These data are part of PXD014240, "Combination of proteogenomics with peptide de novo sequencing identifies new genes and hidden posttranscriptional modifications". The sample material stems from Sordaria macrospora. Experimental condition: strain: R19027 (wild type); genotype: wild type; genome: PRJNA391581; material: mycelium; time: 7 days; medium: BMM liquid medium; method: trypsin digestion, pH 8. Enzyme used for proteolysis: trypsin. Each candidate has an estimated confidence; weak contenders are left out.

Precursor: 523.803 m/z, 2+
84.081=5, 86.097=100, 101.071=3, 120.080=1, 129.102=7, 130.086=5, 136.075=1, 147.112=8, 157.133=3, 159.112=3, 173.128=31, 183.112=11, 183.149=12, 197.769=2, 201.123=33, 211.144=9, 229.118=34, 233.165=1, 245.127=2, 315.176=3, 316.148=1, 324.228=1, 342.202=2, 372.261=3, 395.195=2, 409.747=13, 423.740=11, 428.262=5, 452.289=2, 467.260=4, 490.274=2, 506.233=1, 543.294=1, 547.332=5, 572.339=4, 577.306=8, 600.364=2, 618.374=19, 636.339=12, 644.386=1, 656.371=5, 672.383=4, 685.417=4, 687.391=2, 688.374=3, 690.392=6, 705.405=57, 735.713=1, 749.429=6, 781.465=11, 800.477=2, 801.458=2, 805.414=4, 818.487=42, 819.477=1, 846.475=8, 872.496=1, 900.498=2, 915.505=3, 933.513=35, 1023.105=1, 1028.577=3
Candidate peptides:
- LDLSARPFK, 99%
Modified residues: none
Intensity explained: 70%
Residues whose order the peaks leave open: P7-F8
Peak annotations: 147.112 is y1, 547.332 is y4, 618.374 is y5, 705.405 is y6, 818.487 is y7, 409.747 is y7++, 933.513 is y8, 467.260 is y8++, 229.118 is b2, 342.202 is b3, 656.371 is b6, 900.498 is b8, 129.102 is y1-H2O, 130.086 is y1-NH3, 687.391 is y6-H2O, 688.374 is y6-NH3, 800.477 is y7-H2O, 801.458 is y7-NH3, 915.505 is y8-H2O, 201.123 is a2, 872.496 is a8, 245.127 is internal PF, 315.176 is internal SAR, 316.148 is internal DLS, 428.262 is internal LSAR, 84.081 is immonium K-NH3, 86.097 is immonium L/I, 120.080 is immonium F